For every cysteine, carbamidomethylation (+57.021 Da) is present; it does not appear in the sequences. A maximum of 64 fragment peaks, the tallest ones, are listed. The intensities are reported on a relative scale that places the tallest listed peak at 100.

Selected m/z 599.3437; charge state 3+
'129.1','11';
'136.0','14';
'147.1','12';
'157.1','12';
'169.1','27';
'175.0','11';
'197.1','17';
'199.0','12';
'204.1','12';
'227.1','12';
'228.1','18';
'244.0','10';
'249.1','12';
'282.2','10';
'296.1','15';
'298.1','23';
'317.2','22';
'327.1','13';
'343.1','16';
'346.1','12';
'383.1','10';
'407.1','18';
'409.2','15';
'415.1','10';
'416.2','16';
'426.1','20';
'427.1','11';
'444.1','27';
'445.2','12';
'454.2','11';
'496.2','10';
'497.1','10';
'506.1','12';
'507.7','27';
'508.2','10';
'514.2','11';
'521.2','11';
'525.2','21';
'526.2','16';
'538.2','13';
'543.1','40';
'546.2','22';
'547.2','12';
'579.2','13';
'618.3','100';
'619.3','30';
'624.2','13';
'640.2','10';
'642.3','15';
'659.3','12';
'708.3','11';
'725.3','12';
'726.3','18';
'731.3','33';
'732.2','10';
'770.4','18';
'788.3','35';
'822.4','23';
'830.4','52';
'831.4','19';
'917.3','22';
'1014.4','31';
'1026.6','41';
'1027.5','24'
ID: VQDTVVQPVVLPTTTAK
Probability correct: 0.99
Modifications: none | Chemical formula: C80H138N20O26 | Monoisotopic mass: 1795.0091 Da | Matched intensity: 47% | Bonds covered: 11 of 16 | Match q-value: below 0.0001 | Source protein: DUF3134 domain-containing protein (Tery_4590, Q10W08) | Organism: Trichodesmium erythraeum | Neutral mass: 1795.009 Da
Identified fragments:
- 147.1: y1
- 521.2: y5
- 618.3: y6
- 731.3: y7
- 830.4: y8
- 1026.6: y10
- 514.2: y10++
- 228.1: b2
- 343.1: b3
- 444.1: b4
- 543.1: b5
- 642.3: b6
- 770.4: b7
- 129.1: y1-H2O
- 426.1: b4-H2O
- 525.2: b5-H2O
- 624.2: b6-H2O
- 416.2: y8++ or a4
- 619.3: y6 13C
- 732.2: y7 13C
- 831.4: y8 13C
- 1027.5: y10 13C

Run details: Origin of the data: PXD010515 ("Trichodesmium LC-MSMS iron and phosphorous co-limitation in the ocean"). Sampled organism(s): Trichodesmium erythraeum IMS101. Recorded for this sample: strain: IMS101. Protein digestion was performed with trypsin. Acquired on Orbitrap Fusion. Low-resolution MS/MS; allow 0.5 m/z on fragment masses.